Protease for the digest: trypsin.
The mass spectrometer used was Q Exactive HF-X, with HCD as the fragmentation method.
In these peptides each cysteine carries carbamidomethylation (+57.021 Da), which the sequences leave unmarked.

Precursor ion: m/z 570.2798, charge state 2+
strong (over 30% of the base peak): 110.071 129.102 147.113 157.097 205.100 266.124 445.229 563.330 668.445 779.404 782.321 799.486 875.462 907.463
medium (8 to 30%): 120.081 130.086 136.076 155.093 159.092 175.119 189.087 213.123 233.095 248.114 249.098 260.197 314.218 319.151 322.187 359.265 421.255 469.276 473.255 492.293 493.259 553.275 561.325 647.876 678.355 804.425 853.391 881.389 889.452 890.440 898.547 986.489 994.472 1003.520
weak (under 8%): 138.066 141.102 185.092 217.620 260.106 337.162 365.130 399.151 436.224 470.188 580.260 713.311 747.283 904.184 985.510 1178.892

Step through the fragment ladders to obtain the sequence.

Precursor m/z 570.2798, charge 2+, neutral mass 1138.545 Da.

y fragments, read from the C-terminus, starting with one water and one proton (19.018):
y1 175.119: +156.101 = R
y2 322.187: +147.068 = F
y3 421.255: +99.068 = V
y4 492.293: +71.038 = A
y5 563.330: +71.037 = A
y6 678.355: +115.025 = D
y7 779.404: +101.049 = T
y8 907.463: +128.059 = Q
Gap between the last y ion and the whole peptide (MH+): 232.09 = a gap that may be M + T (this step gives no order)

Partial sequence: <232.09>QTDAAVFR.

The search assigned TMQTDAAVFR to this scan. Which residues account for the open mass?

The gap of 232.09 is TM, calculated 232.088.
Calculated mass 1138.544 Da; observed 1138.545 Da.

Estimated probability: 99%
Ion assignments:
mz,ion
205.100,a2
907.463,y8
779.404,y7
445.229,y8-H2O(2+)
563.330,y5
678.355,y6
175.119,y1
890.440,y8-NH3
233.095,b2
322.187,y2
492.293,y4
421.255,y3
120.081,F immonium
889.452,y8-H2O
Looks chimeric with: HQAGWSDVLK (2+, m/z 570.79): y1 147.113, y2 260.197, b2 266.124, b3 337.162, y3 359.265, y5 561.325, b5 580.260, b7 782.321, y7 804.425, y8 875.462, b8 881.389, b9 994.472, y9 1003.520